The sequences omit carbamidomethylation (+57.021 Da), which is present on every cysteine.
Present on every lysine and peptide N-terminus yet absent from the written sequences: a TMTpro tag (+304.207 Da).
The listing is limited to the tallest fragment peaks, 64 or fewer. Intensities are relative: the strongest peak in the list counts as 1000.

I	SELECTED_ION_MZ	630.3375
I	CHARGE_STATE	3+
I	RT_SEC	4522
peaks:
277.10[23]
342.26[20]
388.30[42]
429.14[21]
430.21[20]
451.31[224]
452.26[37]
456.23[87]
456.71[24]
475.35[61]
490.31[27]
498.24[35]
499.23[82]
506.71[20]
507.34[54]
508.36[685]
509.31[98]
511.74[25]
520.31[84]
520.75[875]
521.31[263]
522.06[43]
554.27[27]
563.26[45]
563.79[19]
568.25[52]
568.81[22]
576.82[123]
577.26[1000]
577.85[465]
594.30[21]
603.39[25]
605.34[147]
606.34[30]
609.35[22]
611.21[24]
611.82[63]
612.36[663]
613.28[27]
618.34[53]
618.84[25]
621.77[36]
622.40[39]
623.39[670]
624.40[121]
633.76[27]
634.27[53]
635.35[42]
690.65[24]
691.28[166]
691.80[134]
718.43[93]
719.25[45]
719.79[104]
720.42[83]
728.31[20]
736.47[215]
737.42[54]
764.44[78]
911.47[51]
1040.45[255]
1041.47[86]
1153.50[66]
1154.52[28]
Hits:
  GICEM(+15.99)ELLDGK - very strong, 99%
Mods: oxidation on M5
Molecular formula: C68[13C]14H139N15[15N]4O26S2
Protein match: Condensin complex subunit 1 (NCAPD2, Q15021)
Position in protein: 998-1008
Precursor neutral mass: 1887.991 Da
Order not fixed by the main ion series: G1-I2, C3-E4
Explained peaks: y1 at 451.31, y1 isotope at 452.26, b5++ at 456.23, b2 at 475.35, y2 at 508.36, y2 isotope at 509.31, b6-H2O++ at 511.74, b6++ at 520.75, y7++ at 563.26, b7-H2O++ at 568.25, b7++ at 577.26, y3-H2O at 605.34, y3 at 623.39, y3 isotope at 624.40, b9++ at 691.28, y4-H2O at 718.43, y4-H2O isotope at 719.25, b10++ at 719.79, y4 at 736.47, y4 isotope at 737.42, b5 at 911.47, b6 at 1040.45, b6 isotope at 1041.47, b7 at 1153.50, b7 isotope at 1154.52

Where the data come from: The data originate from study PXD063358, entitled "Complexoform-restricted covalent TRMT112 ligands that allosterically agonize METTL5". This sample is of Homo sapiens origin. Chemical proteomic (activity-based protein profiling) study of bicyclopyrrolidine acrylamide stereoprobes to find proteins they engage stereoselectively in human cancer cells, leading to a TRMT112 ligand that acts only in the METTL5 complex. These runs are fractions of one TMT multiplex from protein-directed ABPP in Ramos cells pretreated with non-alkyne competitors or DMSO and then with stereomatched alkyne probes. Recorded for this sample: strain: Ramos; material: cells; extract: streptavidin enrichment of probe-labelled proteins (protein-directed ABPP); method: TMT multiplex, MS3, Orbitrap; multiplexed conditions: DMSO or competitors FWG-1A, FWG-1B, FWG-2A, FWG-2B (50 µM, 3 h) followed by alkyne probes FWG-3A, FWG-3B, FWG-4A, FWG-4B (10 µM, 1 h); fraction: 05. Protease for the digest: trypsin. Fragmented by CID. The fragment scans are low resolution (about ±0.5 m/z).